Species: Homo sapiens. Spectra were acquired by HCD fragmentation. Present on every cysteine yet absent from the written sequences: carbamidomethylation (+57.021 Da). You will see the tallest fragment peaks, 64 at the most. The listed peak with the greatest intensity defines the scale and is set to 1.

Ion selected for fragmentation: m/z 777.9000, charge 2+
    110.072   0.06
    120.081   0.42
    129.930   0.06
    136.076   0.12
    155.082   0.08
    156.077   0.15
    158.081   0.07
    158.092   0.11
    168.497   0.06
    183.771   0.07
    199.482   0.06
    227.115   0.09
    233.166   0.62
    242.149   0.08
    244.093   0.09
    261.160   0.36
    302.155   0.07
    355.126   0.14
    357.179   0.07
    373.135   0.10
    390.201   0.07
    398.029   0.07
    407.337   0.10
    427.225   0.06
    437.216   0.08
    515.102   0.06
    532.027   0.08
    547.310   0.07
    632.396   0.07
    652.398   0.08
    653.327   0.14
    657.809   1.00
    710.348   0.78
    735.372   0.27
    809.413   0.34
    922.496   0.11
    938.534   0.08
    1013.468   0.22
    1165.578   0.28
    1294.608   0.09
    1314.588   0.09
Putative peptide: LFEN(+0.98)QLVGPESIAH
Est. probability: 65%
Other contenders: LFENQ(+0.98)LVGPESIAH, probability 30%
Positional isomers that this scan does not fully resolve.
Protein match: Adipocyte plasma membrane-associated protein (APMAP, Q9HDC9); Residues: 94-107; Precursor neutral mass: 1553.785 Da
Interpreted peaks, assuming the first:
    110.072   0.06 (imm. H)
    120.081   0.42 (imm. F)
    129.930   0.06 (n/a)
    136.076   0.12 (n/a)
    155.082   0.08 (internal-GP)
    156.077   0.15 (y1)
    158.081   0.07 (n/a)
    158.092   0.11 (n/a)
    168.497   0.06 (n/a)
    183.771   0.07 (n/a)
    199.482   0.06 (n/a)
    227.115   0.09 (y2)
    233.166   0.62 (a2)
    242.149   0.08 (internal-QL)
    244.093   0.09 (internal-N(+0.98)Q)
    261.160   0.36 (b2)
    302.155   0.07 (n/a)
    355.126   0.14 (internal-EN(+0.98)Q-18)
    357.179   0.07 (internal-N(+0.98)QL)
    373.135   0.10 (internal-EN(+0.98)Q)
    390.201   0.07 (b3)
    398.029   0.07 (n/a)
    407.337   0.10 (n/a)
    427.225   0.06 (y4)
    437.216   0.08 (n/a)
    515.102   0.06 (n/a)
    532.027   0.08 (n/a)
    547.310   0.07 (n/a)
    632.396   0.07 (n/a)
    652.398   0.08 (n/a)
    653.327   0.14 (y6)
    657.809   1.00 (n/a)
    710.348   0.78 (y7)
    735.372   0.27 (n/a)
    809.413   0.34 (y8)
    922.496   0.11 (y9)
    938.534   0.08 (n/a)
    1013.468   0.22 (n/a)
    1165.578   0.28 (y11)
    1294.608   0.09 (y12)
    1314.588   0.09 (n/a)